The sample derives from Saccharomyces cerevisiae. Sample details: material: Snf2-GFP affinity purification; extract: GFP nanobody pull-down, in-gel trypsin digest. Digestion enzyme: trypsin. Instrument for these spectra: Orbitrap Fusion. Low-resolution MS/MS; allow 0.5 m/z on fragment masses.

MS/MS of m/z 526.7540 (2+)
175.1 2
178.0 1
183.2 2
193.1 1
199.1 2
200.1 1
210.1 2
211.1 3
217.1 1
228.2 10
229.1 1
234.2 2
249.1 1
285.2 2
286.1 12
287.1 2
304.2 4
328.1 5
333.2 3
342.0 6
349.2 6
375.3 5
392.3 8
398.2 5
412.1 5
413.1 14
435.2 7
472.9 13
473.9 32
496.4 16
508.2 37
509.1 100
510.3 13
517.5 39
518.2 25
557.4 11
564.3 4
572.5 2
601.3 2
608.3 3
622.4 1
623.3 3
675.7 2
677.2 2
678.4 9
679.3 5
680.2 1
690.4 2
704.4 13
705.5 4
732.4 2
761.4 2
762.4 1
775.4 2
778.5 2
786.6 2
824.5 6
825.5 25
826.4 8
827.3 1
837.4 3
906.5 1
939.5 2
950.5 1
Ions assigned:
m/z 234.2: y2
m/z 435.2: y4
m/z 564.3: y5
m/z 678.4: y6
m/z 825.5: y7
m/z 413.1: y7(2+)
m/z 939.5: y8
m/z 228.2: b2
m/z 375.3: b3
m/z 304.2: y3-NH3
m/z 211.1: b2-NH3
m/z 704.4: a6
m/z 517.5: prec-H2O(2+)
m/z 679.3: y6 isotope
m/z 826.4: y7 isotope
Ranked matches:
1. LNFNQ(deam)NSSK, 85%
2. LNFN(deam)QNSSK, 5%
The fragments leave the site open.
Chemical formula: C44H69N13O17
Theoretical neutral mass: 1051.4934 Da
Explained intensity: 30%
Cleavages seen: 6 of 8
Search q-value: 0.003
From protein: SWI/SNF complex subunit SWI3 (SWI3, P32591)
Location: 727-735
Organism: Saccharomyces cerevisiae